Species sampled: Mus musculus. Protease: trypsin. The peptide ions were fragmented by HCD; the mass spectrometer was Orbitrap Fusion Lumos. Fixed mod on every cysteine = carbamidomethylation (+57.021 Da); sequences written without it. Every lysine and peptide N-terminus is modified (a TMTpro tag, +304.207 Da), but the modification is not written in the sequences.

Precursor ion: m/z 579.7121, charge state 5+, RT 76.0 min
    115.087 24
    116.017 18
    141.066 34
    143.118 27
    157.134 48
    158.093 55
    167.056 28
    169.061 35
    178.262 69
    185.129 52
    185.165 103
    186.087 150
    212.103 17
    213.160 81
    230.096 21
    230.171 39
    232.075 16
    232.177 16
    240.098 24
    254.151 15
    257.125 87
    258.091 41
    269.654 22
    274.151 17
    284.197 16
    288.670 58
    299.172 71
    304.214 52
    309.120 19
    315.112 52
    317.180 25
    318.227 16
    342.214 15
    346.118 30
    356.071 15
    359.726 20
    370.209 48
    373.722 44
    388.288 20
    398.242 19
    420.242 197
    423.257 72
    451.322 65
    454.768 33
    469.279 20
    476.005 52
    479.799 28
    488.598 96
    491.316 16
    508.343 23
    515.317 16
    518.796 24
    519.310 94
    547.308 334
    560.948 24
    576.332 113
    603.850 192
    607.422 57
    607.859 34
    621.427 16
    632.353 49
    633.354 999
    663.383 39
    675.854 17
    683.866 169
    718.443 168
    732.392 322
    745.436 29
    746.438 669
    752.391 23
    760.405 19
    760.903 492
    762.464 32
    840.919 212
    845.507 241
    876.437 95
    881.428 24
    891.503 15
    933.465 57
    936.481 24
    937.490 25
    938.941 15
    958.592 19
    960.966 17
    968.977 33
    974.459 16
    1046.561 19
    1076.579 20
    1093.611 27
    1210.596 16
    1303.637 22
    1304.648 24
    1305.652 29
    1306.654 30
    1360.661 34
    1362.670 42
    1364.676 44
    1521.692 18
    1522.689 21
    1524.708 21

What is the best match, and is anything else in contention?
1) DVGGIVLANACGPCIGQWDRK - 0.99

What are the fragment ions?
y1 +K: 451.322
y2 +R: 607.422
y2++: 304.214
y4++ +WD: 454.768
y5++ +Q: 518.796
y6 +G: 1093.611
y6++: 547.308
y7++ +I: 603.850
y8++ +C: 683.866
y9++ +P: 732.392
y9+++: 488.598
y10++ +G: 760.903
y11++ +C: 840.919
y11+++: 560.948
y12++ +A: 876.437
y13++ +N: 933.465
y14++ +A: 968.977
b1 +D: 420.242
b2 +V: 519.310
b3 +G: 576.332
b4 +G: 633.354
b5 +I: 746.438
b6 +V: 845.507
b7 +L: 958.592
y4-NH3: 891.503
y6-NH3: 1076.579
y10-NH3++: 752.391
a2: 491.316
a5: 718.443
LA-CO internal: 157.134
AN-CO internal: 158.093
LA internal: 185.129
IV-CO internal: 185.165
AN internal: 186.087
IV internal: 213.160
PC-CO internal: 230.096
AC internal: 232.075
ANA internal: 257.125
PC internal: 258.091
VLA internal: 284.197
LAN internal: 299.172
CGP internal: 315.112
NAC internal: 346.118
LANA internal: 370.209
VLAN internal: 398.242

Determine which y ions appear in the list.
y1, y2, y4, y5, y6, y7, y8, y9, y10, y11, y12, y13 and y14.